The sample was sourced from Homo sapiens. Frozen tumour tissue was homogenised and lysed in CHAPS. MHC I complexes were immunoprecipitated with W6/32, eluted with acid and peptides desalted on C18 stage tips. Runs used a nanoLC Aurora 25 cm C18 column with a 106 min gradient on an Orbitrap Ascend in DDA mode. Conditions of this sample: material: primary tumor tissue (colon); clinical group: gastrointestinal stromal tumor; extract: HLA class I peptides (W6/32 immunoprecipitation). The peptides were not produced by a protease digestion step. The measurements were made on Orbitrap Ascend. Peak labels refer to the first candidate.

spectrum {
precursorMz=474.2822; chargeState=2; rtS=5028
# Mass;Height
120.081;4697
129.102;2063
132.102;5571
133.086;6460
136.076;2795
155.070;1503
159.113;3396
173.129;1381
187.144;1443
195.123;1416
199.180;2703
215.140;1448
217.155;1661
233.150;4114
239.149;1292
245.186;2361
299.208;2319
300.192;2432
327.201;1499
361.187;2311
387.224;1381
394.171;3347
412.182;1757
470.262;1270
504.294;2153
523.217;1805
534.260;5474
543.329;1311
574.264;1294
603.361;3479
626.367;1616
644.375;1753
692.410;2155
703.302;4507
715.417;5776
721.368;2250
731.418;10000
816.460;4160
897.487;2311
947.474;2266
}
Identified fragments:
y1 +L 132.10
y2 +T 233.15
b3 +KGI 299.21
b5 +PF 543.33
b6 +T 644.38
b7 +A 715.42
b8 +T 816.46
y2-H2O 215.14
y4-H2O 387.22
b6-H2O 626.37
immonium F 120.08
First choice: KGIPFTATL (prob. 99%)
Molecular formula: C45H74N10O12
Mass error: +1.1 ppm
Explained intensity: 30%
Bonds covered: 5 of 8
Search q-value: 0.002
Protein: DNA excision repair protein ERCC-5 (ERCC5, P28715)
Species: Homo sapiens
Order not fixed by the main ion series: K1-I3, P4-F5